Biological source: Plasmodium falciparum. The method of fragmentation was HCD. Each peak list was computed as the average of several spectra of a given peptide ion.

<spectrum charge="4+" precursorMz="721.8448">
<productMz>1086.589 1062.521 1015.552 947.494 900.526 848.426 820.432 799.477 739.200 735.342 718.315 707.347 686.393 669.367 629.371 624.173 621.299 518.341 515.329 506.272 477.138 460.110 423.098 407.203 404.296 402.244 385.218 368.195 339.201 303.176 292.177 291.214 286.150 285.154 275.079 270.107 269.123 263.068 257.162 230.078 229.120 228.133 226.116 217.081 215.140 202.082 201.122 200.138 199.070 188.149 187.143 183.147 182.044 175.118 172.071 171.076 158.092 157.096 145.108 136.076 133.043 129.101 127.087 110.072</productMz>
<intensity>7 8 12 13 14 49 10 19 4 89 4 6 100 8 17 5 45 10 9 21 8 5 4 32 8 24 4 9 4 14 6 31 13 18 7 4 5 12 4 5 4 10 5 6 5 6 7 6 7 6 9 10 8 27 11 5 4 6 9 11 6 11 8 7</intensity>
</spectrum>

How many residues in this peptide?
The peptide has 24 residues.

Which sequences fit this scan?
(itraq4)-FDVDNLVDM(ox)C(cam)NSDLADTIGNLVQR - 0.99

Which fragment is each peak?
175.118: y1 +R
303.176: y2 +Q
402.244: y3 +V
515.329: y4 +L
629.371: y5 +N
686.393: y6 +G
799.477: y7 +I
900.526: y8 +T
1015.552: y9 +D
1086.589: y10 +A
292.177: b1 +(itraq4)-F
407.203: b2 +D
506.272: b3 +V
621.299: b4 +D
735.342: b5 +N
848.426: b6 +L
947.494: b7 +V
1062.521: b8 +D
158.092: y1-NH3
286.150: y2-NH3
385.218: y3-NH3
669.367: y6-NH3
718.315: b5-NH3
707.347: a5
820.432: a6
172.071: GN internal
187.143: TI-CO internal
199.070: DT-H2O internal
200.138: NL-CO internal
201.122: DL-CO internal
202.082: NS internal
215.140: TI internal
217.081: DT internal
228.133: NL internal
229.120: DL internal
230.078: DN internal
263.068: DM(ox) internal
275.079: C(cam)N internal
285.154: IGN internal
423.098: DM(ox)C(cam) internal
477.138: C(cam)NSD internal
133.043: imm C(cam)
145.108: cleaved tag